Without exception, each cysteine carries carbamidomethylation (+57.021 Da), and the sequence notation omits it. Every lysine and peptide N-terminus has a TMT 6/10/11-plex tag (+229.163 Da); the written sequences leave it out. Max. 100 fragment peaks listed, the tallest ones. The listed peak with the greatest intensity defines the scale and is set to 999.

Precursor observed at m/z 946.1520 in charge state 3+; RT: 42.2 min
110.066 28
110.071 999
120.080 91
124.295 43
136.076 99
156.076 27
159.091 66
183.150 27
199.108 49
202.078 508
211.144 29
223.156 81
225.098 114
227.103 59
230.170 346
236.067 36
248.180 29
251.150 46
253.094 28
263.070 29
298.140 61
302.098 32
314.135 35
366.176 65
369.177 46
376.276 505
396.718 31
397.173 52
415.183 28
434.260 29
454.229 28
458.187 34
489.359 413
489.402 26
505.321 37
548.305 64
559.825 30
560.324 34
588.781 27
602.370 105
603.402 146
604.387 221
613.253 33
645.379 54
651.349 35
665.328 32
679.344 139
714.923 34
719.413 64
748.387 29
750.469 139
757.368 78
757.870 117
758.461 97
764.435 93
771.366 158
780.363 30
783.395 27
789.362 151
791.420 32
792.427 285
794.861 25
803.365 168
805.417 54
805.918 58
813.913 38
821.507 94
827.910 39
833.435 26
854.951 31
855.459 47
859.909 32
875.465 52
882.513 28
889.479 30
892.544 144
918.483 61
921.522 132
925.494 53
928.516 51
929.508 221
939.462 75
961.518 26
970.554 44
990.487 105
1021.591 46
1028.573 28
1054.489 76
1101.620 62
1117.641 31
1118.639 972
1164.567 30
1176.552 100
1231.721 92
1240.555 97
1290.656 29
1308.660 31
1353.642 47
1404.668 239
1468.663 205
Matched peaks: imm(H) (110.071), imm(F) (120.080), internal LP-CO (183.150), internal PE-CO (199.108), internal LP (211.144), internal HL-CO (223.156), internal DH-CO (225.098), internal PE (227.103), whole tag (230.170), internal HL (251.150), internal DH (253.094), internal M(ox)D (263.070), internal PEA (298.140), internal DGE (302.098), internal LDH (366.176), internal PEAA (369.177), y1 (376.276), internal DGEL (415.183), b2 (434.260), y2 (489.359), b3 (548.305), y8++ (559.825), y8++ M+1 (560.324), y3 (603.402), a4 (651.349), b4 (679.344), y4 (750.469), a5 (764.435), b5 (792.427), b12++ (803.365), y5 (821.507), y13-NH3++ (854.951), y13-NH3++ M+1 (855.459), b13++ (859.909), b6-CH4SO (875.465), y6 (892.544), b6 (939.462), b7-CH4SO (990.487), y7 (1021.591), b7 (1054.489), y8-NH3 (1101.620), y8 (1118.639), b9-CH4SO (1176.552), y9 (1231.721), b9 (1240.555), b10 (1353.642), b11-CH4SO (1404.668), b11 (1468.663)
Top hit: GFNMIM(ox)DGELDHLPEAAFNLK
Conf.: 0.99
Mods: oxidation on M6
Elemental formula: C121[13C]8H200N28[15N]2O37S2
Theoretical neutral mass: 2835.4341 Da
Error: +0.0 ppm
Bond coverage: 18 of 20
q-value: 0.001
Source protein: ATP synthase subunit beta (atpD, A0A1Z3W0T5)
Neutral mass: 2835.434 Da

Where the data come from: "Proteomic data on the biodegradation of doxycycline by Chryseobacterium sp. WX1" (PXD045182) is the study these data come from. This sample is of Chryseobacterium sp. P567 origin. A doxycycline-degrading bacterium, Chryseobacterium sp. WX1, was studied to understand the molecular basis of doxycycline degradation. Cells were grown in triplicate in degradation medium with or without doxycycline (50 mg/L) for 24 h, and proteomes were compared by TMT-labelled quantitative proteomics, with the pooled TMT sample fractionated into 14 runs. Recorded for this sample: strain: WX1; material: cells; time: 24 h; medium: doxycycline degradation medium. Protein digestion was performed with trypsin. The spectra come from Orbitrap Exploris 480, and fragmentation was by HCD.